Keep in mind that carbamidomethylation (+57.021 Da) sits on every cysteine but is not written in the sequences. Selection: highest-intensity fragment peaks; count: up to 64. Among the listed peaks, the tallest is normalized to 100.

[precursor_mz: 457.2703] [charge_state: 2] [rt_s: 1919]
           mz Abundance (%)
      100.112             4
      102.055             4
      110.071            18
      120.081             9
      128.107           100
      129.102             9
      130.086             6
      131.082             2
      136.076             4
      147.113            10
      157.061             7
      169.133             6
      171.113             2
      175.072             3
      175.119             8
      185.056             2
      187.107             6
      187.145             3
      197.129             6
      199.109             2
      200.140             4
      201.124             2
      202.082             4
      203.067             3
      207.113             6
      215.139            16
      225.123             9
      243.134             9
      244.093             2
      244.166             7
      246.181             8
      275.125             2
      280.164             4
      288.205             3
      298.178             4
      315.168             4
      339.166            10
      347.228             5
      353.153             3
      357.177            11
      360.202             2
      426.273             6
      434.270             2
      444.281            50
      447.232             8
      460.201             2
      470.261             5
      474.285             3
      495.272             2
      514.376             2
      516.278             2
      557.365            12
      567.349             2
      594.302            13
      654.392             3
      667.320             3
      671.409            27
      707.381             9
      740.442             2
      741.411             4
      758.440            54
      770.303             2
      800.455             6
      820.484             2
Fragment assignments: 147.113 is y1, 246.181 is y2, 347.228 is y3, 444.281 is y4, 557.365 is y5, 671.409 is y6, 758.440 is y7, 243.134 is b2, 357.177 is b3, 470.261 is b4, 129.102 is y1-H2O, 130.086 is y1-NH3, 426.273 is y4-H2O, 741.411 is y7-NH3, 225.123 is b2-H2O, 339.166 is b3-H2O, 128.107 is a1, 215.139 is a2, 171.113 is internal PT-CO, 199.109 is internal PT, 201.124 is internal TV, 202.082 is internal SN, 280.164 is internal PTV-H2O, 298.178 is internal PTV, 315.168 is internal SNL
Top candidate: [+42.0106]-ISNLPTVK 99%
Modifications: acetylation on the N-terminus; Formula: C41H72N10O13; Monoisotopic mass: 912.5280 Da; Cleavages seen: 7 of 7; Precursor neutral mass: 912.526 Da

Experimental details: Species: Homo sapiens. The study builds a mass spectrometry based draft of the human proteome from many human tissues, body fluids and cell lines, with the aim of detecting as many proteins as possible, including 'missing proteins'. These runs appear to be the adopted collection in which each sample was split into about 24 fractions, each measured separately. Proteins were digested with trypsin. The fragmentation method was HCD.